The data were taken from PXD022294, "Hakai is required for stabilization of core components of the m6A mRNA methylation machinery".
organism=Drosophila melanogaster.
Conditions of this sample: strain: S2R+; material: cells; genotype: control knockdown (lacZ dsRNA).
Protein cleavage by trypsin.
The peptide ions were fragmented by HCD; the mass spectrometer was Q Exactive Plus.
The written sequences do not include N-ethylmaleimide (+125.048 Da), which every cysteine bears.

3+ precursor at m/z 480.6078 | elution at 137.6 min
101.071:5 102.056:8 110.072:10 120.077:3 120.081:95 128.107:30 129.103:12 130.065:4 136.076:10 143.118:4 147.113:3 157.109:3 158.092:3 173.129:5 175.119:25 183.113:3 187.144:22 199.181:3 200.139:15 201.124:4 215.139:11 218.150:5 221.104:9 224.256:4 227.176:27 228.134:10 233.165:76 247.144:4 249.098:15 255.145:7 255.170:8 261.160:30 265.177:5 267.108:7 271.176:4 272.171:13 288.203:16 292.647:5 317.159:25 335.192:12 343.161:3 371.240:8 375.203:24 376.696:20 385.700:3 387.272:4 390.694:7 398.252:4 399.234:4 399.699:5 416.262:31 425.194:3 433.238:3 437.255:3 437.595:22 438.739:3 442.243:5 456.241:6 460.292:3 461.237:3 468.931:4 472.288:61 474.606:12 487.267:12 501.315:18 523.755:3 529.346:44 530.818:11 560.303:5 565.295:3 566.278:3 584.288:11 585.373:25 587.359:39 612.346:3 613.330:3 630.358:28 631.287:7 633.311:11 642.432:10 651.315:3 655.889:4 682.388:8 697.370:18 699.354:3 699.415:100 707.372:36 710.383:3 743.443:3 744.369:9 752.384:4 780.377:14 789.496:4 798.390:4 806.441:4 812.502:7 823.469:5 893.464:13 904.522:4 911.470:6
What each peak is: 101.071 imm(Q) | 102.056 a1 | 110.072 imm(H) | 120.081 imm(F) | 157.109 y1-18 | 158.092 y1-17 | 175.119 y1 | 249.098 b2-18 | 265.177 y4^2 | 267.108 b2 | 271.176 y2-17 | 288.203 y2 | 317.159 b5-18^2 | 390.694 b6-18^2 | 398.252 y3-18 | 399.234 y3-17 | 399.699 b6^2 | 416.262 y3 | 437.595 y10^3 | 456.241 b7^2 | 474.606 parent-18^3 | 529.346 y4 | 530.818 y8^2 | 587.359 y9^2 | 633.311 b5-18 | 642.432 y5 | 651.315 b5 | 655.889 y10^2 | 780.377 b6-18 | 789.496 y6 | 798.390 b6 | 893.464 b7-18 | 904.522 y7 | 911.470 b7
Best match: EHLRDFLIQIR
Assignment confidence: 99%
Could also be: nothing close
Mods: none | Elemental formula: C65H106N20O17 | Theoretical neutral mass: 1438.8045 Da | Error: -2.0 ppm | Matched intensity: 37% | From protein: Exportin-1 (emb, Q9TVM2) | Location: 1004-1014 | Precursor neutral mass: 1438.802 Da | Stretches of unproven order: none
Probable co-eluting peptide: FLNITVPR, 2+, precursor 480.29. Ions: 261.160 b2 | 272.171 y2 | 371.240 y3 | 375.203 b3 | 472.288 y4 | 585.373 y5 | 699.415 y6 | 812.502 y7